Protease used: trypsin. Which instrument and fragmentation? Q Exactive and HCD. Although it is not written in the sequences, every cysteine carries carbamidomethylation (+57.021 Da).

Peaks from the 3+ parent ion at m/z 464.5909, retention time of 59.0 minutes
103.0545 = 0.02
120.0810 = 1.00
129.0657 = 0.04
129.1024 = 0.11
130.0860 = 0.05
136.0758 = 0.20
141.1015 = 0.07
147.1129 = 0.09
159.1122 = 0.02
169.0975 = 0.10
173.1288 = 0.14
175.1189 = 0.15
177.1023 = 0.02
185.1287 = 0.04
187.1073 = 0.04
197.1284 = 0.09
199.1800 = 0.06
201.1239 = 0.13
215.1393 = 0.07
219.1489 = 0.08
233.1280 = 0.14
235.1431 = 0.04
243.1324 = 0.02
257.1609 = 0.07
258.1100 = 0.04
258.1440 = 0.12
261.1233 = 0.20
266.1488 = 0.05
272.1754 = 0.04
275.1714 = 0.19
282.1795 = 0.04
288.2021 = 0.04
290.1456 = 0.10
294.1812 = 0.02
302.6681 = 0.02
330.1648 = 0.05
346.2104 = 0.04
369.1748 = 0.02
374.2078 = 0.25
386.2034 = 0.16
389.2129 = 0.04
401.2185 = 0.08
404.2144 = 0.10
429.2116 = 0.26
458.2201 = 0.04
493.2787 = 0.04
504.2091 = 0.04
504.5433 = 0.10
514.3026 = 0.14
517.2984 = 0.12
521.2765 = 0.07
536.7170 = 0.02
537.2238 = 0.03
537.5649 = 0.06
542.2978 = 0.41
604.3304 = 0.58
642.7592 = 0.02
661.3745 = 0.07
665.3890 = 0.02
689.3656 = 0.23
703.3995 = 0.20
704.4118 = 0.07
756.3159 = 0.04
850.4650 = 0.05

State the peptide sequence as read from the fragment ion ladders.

The 3+ precursor at m/z 464.5909 corresponds to a neutral mass of 1390.751 Da.

The y-ion series, read from the C-terminus, with a start of 19.018 (water plus a proton):
y1 147.1129: +128.0951 = K
y2 275.1714: +128.0585 = Q
y3 404.2144: +129.0430 = E
y4 517.2984: +113.0840 = L/I
y5 604.3304: +87.0320 = S
y6 703.3995: +99.0691 = V
y7 850.4650: +147.0655 = F
The gap from the last y ion to the whole peptide (MH+) is 541.29, which corresponds to a gap (residues unknown)

In the b series, reading runs from the N-terminus and begins at a proton (1.007):
b2 169.0975: +168.0902 = perhaps A + P (order unknown)
b3 266.1488: +97.0513 = P
b4 429.2116: +163.0628 = Y
b5 542.2978: +113.0862 = L/I
b6 689.3656: +147.0678 = F

Putting the steps together: [168.0902 Da]PYLFVSLEQK. This is not a full sequence. Read L as L or I.

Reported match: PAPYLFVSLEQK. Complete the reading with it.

- PA: calculated 168.090, observed 168.0902
The whole peptide comes to 1390.750 Da, against 1390.751 measured.

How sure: very high, 99%
Fragment annotation:
147.1129 y1 +K
275.1714 y2 +Q
404.2144 y3 +E
517.2984 y4 +L
604.3304 y5 +S
302.6681 y5(2+)
703.3995 y6 +V
850.4650 y7 +F
169.0975 b2 +PA
266.1488 b3 +P
429.2116 b4 +Y
542.2978 b5 +L
689.3656 b6 +F
129.1024 y1-H2O
130.0860 y1-NH3
257.1609 y2-H2O
258.1440 y2-NH3
386.2034 y3-H2O
141.1015 a2
401.2185 a4
514.3026 a5
661.3745 a6
159.1122 int. VS-CO
173.1288 int. SL-CO
187.1073 int. VS
201.1239 int. SL
215.1393 int. LE-CO
233.1280 int. PY-CO
243.1324 int. LE
258.1100 int. EQ
261.1233 int. PY
330.1648 int. SLE
374.2078 int. PYL
521.2765 int. PYLF
120.0810 imm(F)
136.0758 imm(Y)